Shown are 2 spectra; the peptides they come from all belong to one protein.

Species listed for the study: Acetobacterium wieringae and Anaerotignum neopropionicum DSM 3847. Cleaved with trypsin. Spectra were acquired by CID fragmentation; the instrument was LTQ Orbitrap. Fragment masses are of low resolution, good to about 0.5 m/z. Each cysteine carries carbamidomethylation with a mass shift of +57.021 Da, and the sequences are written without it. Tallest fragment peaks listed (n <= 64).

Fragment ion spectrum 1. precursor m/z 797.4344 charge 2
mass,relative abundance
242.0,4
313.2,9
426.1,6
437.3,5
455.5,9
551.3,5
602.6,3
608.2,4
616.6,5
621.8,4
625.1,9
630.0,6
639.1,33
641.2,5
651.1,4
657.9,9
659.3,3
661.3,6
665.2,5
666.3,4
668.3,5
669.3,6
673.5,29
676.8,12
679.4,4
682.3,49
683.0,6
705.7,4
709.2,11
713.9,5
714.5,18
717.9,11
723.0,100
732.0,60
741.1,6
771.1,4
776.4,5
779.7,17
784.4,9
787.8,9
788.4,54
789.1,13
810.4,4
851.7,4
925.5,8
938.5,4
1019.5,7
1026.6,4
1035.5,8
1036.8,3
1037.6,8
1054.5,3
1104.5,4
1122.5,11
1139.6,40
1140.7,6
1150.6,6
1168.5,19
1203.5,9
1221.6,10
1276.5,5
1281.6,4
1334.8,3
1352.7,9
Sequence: LQAINEDKNIHSVL
Assignment confidence: 99%
Explained peaks: 313.2 (b3+), 426.1 (b4+), 437.3 (y4-H2O+), 551.3 (y5-NH3+), 639.1 (b11++), 669.3 (b6+), 676.8 (y12++), 682.3 (y6+), 723.0 (b13-H2O++), 732.0 (b13++ or y13-H2O++), 741.1 (y13++), 784.4 (b7+), 788.4 (precursor-H2O++), 810.4 (y7+), 925.5 (y8+), 1026.6 (b9+), 1054.5 (y9+), 1122.5 (b10-NH3+), 1139.6 (b10+), 1140.7 (b10+ iso1), 1150.6 (y10-H2O+), 1168.5 (y10+), 1276.5 (b11+), 1281.6 (y11+), 1352.7 (y12+)

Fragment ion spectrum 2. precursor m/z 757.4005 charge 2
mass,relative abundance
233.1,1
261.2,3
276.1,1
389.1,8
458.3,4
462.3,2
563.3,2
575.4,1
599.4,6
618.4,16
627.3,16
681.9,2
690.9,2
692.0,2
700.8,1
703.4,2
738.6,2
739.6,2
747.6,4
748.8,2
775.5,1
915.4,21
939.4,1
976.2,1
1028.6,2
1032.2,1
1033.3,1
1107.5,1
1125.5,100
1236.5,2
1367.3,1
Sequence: IFQPLPDQIDAEK
Assignment confidence: 99%
Explained peaks: 261.2 (b2+), 389.1 (b3+), 462.3 (y4+), 563.3 (y10++), 599.4 (b5+), 618.4 (y11-H2O++), 627.3 (y11++), 915.4 (y8+), 1028.6 (y9+), 1125.5 (y10+)

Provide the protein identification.
Bifunctional protein FolD (folD, A0A1F2PEK7, Acetobacterium wieringae).

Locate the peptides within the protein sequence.
LQAINEDKNIHSVL (82-95), IFQPLPDQIDAEK (96-108).

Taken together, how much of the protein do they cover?
27 of its 301 residues (9%).